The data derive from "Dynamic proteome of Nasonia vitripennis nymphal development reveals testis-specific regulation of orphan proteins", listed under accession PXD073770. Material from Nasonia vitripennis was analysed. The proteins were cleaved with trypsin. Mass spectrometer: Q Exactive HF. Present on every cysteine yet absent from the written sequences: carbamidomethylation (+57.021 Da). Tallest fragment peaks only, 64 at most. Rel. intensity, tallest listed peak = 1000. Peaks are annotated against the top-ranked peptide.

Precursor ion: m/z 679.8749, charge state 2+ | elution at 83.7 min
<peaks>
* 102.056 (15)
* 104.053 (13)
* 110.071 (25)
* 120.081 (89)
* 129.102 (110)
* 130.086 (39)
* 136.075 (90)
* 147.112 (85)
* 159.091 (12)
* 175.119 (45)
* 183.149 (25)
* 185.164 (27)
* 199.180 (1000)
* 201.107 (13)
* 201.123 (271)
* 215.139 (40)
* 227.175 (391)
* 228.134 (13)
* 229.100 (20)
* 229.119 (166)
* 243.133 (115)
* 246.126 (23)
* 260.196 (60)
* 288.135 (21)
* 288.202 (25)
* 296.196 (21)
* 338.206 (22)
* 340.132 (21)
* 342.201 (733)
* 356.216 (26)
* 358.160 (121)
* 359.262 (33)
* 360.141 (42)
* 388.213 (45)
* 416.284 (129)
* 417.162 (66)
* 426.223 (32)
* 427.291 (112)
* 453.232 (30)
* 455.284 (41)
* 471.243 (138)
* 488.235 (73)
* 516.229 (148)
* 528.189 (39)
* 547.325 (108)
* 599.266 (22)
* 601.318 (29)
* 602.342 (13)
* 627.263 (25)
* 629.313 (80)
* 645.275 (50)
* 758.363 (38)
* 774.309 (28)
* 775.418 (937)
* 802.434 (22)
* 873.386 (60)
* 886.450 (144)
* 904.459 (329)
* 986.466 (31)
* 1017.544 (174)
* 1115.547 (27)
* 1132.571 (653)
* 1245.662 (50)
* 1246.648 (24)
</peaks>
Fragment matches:
102.056,immonium E
104.053,immonium M
129.102,y1-H2O
130.086,y1-NH3
147.112,y1
199.180,a2
201.123,internal-LD-CO
215.139,internal-IE-CO
227.175,b2
229.100,internal-PM
229.119,internal-LD
243.133,internal-IE
260.196,y2
288.135,internal-MGV
342.201,b3
358.160,internal-DIE
359.262,y3
360.141,internal-PMM
388.213,y7++
416.284,y4
417.162,internal-PMMG
427.291,a4
455.284,b4
471.243,internal-LDIE
516.229,internal-PMMGV
547.325,y5
629.313,internal-PMMGVL
775.418,y7
886.450,y8-H2O
904.459,y8
1017.544,y9
1115.547,y10-NH3
1132.571,y10
1245.662,y11
Proposed sequence: LLDIEPMMGVLK
Confidence: 99%
Competing matches: none in contention
Modifications: none; Formula: C61H107N13O17S2; Monoisotopic mass: 1357.7349 Da; Explained intensity: 87%; Backbone bonds with an ion: 10 of 11; Protein's organism: Nasonia vitripennis